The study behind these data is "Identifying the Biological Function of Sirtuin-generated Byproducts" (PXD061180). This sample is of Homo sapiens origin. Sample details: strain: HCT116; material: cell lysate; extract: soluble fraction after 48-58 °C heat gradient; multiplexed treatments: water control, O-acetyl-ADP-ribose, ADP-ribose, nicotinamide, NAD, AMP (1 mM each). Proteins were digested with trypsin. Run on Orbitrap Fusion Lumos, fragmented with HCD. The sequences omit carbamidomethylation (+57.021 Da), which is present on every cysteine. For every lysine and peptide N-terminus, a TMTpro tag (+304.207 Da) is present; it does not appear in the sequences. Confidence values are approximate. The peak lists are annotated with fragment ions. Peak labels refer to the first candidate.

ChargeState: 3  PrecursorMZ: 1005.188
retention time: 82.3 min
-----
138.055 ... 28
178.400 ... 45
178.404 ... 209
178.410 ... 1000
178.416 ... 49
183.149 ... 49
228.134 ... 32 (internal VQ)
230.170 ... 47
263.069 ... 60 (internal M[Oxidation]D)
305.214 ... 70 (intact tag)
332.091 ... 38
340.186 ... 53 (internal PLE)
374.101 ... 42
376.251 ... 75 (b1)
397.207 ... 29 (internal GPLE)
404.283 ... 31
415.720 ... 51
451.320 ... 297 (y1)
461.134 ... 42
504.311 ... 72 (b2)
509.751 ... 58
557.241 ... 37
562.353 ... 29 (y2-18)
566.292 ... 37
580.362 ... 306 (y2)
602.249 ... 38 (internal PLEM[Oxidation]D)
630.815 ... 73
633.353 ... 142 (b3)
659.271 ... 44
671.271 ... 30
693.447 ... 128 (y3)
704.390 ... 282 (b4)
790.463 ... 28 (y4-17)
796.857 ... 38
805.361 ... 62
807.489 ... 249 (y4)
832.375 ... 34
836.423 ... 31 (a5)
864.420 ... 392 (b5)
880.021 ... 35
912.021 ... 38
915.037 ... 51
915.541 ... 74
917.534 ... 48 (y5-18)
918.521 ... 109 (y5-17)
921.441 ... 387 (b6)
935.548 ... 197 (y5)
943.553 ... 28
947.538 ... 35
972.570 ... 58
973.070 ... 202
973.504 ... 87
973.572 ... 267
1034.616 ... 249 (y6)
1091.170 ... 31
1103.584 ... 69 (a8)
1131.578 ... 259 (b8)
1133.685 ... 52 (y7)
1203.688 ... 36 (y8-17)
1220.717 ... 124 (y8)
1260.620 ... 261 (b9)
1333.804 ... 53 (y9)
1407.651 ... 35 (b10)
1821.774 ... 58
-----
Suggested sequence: AQEACGPLEM[Oxidation]DSALSVVQNLEK
Reliability: 99%
Modified residues: oxidation on M10; Molecular formula: C115[13C]14H215N29[15N]4O44S2; Cleavages seen: 18 of 21; Protein: Talin-1 (TLN1, Q9Y490); Residues: 1041-1062; Organism: Homo sapiens; Order not fixed by the main ion series: P7-L8, D11-A13